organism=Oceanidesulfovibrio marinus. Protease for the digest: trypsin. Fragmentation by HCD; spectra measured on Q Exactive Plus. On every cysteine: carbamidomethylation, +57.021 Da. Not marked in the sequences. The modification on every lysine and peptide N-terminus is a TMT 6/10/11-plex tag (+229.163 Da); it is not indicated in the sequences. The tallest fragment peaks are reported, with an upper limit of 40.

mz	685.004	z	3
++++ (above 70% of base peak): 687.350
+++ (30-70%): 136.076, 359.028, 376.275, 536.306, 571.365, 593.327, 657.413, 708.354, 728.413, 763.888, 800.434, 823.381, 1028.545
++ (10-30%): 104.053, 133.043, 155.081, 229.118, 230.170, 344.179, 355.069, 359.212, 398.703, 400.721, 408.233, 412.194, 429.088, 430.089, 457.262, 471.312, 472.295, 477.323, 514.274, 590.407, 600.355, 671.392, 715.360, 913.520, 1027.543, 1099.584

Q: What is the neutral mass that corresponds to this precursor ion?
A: It comes to 2051.990 Da, via (m/z − 1.00728) × 3.

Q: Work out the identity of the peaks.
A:
imm M	104.053
imm C(cam)	133.043
int(DL)	229.118
cleaved tag	230.170
b1	359.212
y1	376.275
y5^2	412.194
y2	536.306
y3	593.327
b4	687.350
y4	708.354
b5	800.434
y5	823.381
b6	913.520
b7	1028.545
b8	1099.584

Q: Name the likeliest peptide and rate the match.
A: EVNDLLDAMDN[Deamidated]GCK
Match confidence: firm

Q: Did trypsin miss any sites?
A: Missed sites: 0.

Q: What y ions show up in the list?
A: y1, y2, y3, y4 and y5.